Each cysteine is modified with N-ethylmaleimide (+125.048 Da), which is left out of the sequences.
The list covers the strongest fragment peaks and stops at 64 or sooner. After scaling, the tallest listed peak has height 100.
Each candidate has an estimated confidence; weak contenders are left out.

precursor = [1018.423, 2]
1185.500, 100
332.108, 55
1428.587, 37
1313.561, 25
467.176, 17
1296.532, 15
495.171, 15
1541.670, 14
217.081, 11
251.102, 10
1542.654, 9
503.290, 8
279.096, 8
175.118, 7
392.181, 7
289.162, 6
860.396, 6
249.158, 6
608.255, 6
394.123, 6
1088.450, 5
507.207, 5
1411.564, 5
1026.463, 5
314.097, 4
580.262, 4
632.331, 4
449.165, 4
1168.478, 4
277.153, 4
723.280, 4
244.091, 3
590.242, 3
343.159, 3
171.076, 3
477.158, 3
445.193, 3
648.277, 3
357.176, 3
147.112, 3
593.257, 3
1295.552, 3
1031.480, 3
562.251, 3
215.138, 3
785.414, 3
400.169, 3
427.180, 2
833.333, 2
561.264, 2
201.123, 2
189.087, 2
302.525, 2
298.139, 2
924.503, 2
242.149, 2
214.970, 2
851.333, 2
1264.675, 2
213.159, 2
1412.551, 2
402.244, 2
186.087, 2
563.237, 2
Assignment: TDDYLDQPCCETINR (very high)
Modified residues: only the fixed ones
Chemical formula: C84H126N22O33S2
Matched intensity: 86%
Backbone bonds with an ion: 13 of 14
Protein match: Rab GDP dissociation inhibitor beta (Gdi2, P50399)
Species: Rattus norvegicus
Precursor neutral mass: 2034.831 Da
Peak labels: 1185.500 y8, 332.108 b3, 1428.587 y10, 1313.561 y9, 467.176 a4, 1296.532 y9-NH3, 495.171 b4, 1541.670 y11, 217.081 b2, 251.102 internal DY-CO, 503.290 y4, 279.096 internal DY, 175.118 y1, 392.181 internal DYL, 289.162 y2, 860.396 y6, 249.158 internal YL-CO, 608.255 b5, 394.123 internal DDY, 1088.450 y7, 507.207 internal DDYL, 1411.564 y10-NH3, 314.097 b3-H2O, 580.262 a5, 632.331 y5, 1168.478 y8-NH3, 277.153 internal YL, 723.280 b6, 244.091 internal DQ, 590.242 b5-H2O, 477.158 b4-H2O, 648.277 y9-H2O²⁺, 357.176 internal LDQ, 593.257 y8²⁺, 1295.552 y9-H2O, 215.138 internal TI, 833.333 b7-H2O, 189.087 a2, 851.333 b7, 402.244 y3

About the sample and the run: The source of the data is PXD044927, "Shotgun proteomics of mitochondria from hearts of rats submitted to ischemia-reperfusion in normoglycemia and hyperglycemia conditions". Species: Rattus norvegicus. Proteins were proteolysed with trypsin. Spectra were acquired on Q Exactive HF.